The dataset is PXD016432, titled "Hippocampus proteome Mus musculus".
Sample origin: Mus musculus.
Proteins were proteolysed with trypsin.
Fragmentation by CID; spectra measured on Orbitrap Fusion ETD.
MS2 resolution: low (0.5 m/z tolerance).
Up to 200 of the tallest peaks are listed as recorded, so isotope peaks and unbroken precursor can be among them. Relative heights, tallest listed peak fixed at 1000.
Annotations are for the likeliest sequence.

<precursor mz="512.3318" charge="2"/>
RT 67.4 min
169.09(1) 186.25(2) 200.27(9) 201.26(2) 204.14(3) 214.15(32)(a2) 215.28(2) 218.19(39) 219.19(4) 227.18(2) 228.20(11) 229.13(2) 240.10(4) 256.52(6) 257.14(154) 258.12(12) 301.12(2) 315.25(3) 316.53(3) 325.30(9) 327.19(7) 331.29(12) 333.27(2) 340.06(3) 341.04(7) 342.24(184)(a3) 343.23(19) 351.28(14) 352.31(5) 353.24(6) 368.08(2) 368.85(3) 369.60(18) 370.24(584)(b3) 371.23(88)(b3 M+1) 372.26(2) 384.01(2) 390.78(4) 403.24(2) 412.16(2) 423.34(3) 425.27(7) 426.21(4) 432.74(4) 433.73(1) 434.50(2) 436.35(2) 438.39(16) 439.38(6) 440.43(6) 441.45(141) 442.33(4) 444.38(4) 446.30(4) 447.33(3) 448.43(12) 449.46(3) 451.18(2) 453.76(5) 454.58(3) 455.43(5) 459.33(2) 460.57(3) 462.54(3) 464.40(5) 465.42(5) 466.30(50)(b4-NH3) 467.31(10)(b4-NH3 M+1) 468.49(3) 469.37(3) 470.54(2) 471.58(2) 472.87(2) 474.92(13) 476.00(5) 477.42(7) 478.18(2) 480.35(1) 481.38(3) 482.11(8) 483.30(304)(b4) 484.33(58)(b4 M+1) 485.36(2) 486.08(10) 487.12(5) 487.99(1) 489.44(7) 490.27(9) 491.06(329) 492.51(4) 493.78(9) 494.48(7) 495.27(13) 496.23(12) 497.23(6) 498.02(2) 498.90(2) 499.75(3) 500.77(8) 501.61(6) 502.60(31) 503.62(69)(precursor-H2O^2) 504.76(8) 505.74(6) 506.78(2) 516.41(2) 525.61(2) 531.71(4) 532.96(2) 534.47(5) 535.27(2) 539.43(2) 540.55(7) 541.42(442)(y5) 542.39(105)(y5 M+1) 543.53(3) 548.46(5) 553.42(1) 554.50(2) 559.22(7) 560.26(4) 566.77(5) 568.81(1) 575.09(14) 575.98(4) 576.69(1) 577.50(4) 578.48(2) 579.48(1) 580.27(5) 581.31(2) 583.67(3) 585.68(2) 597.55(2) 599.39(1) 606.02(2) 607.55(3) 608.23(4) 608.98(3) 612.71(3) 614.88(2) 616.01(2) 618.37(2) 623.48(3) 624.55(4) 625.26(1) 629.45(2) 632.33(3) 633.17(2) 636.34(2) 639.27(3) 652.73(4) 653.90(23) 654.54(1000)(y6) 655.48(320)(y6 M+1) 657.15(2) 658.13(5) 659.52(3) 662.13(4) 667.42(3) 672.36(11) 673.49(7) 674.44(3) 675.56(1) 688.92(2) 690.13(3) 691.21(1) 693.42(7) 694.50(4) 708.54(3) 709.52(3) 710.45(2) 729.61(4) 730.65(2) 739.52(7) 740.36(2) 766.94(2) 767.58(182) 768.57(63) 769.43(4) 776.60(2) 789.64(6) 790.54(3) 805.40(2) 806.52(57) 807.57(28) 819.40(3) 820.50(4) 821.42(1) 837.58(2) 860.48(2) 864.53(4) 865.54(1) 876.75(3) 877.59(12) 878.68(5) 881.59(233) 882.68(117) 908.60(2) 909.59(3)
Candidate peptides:
* LQQLPALIK (confidence 90%)
Molecular formula: C48H86N12O12; Mass error: +0.2 ppm; Explained intensity: 60%; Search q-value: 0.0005; Protein match: Coiled-coil domain-containing protein 87 (Ccdc87, Q8CDL9); Position in protein: 706-714; Observed mass: 1022.649 Da; Order taken from the database: L1-Q3, P5-K9